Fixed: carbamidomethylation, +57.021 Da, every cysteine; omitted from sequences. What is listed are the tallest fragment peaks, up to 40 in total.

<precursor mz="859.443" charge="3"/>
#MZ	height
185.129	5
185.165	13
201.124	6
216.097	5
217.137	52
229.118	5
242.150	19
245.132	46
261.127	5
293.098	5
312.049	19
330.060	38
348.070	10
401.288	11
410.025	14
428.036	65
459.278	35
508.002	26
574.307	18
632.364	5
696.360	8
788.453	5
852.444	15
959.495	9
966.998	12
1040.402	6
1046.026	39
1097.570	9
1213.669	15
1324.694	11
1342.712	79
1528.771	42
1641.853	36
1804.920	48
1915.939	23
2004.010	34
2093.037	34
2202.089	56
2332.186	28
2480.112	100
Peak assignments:
m/z 459.278: y3
m/z 574.307: y4
m/z 1213.669: y11
m/z 1342.712: y12
m/z 1528.771: y14
m/z 1641.853: y15
m/z 1804.920: y16
m/z 966.998: y17++
m/z 2004.010: y18
m/z 1046.026: y19++
m/z 2332.186: y21
m/z 245.132: b2
m/z 1097.570: y10-NH3
m/z 1324.694: y12-H2O
m/z 1915.939: y17-NH3
m/z 2202.089: y20-NH3
m/z 217.137: a2
m/z 185.129: int. IA
m/z 201.124: int. EV-CO
m/z 216.097: int. QS
m/z 229.118: int. EV
m/z 242.150: int. LQ
Putative peptide: LMLQSAQYIADEVGGVVLDDQRR [confident]
Share of listed intensity explained: 62%
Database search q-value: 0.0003

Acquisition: Phosphopeptide enrichment by HAMMOC; proteomics LC-MS/MS processed with MaxQuant. Protease used: trypsin.